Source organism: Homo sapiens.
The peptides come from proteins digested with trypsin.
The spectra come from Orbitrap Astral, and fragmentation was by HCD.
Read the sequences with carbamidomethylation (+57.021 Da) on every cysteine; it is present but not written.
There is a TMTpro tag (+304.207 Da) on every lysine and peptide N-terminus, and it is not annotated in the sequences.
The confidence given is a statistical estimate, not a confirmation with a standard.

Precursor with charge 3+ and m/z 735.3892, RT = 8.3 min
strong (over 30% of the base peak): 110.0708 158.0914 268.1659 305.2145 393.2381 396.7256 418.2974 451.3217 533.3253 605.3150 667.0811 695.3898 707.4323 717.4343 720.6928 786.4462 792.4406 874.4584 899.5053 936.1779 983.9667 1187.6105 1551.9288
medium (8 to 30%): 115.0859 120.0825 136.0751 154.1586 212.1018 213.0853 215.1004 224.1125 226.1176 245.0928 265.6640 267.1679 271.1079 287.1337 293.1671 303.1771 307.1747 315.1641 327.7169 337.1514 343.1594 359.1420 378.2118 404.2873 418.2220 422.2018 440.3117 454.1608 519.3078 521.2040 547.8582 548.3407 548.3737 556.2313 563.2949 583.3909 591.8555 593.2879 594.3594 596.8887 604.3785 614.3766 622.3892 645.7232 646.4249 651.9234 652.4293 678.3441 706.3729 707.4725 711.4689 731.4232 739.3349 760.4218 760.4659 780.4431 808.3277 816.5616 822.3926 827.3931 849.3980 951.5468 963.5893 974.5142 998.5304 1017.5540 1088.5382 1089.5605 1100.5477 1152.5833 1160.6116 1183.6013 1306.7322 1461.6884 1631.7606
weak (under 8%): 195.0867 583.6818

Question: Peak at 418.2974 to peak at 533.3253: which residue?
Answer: Spacing 115.0279 -> aspartate (D), residue mass 115.0269.

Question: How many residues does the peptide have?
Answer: The peptide is 14 residues long.

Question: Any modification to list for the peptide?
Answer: No modification to report.

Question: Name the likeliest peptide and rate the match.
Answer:
1. LDPEDVDVPQPDEK (prob. 99%)

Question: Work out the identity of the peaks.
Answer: 792.4406 = y4 | 533.3253 = b2 | 305.2145 = whole tag | 451.3217 = y1 | 695.3898 = y3 | 418.2974 = b1 | 396.7256 = y4(2+) | 1187.6105 = b8 | 874.4584 = b5 | 1088.5382 = b7 | 1017.5540 = y6

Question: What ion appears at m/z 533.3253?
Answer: Ion: b2. m/z: 533.3253. Corresponds to the first 2 residues (LD), charge 1+.

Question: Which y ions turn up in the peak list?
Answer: y1, y3, y4 and y6.

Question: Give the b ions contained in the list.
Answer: b1, b2, b5, b7 and b8.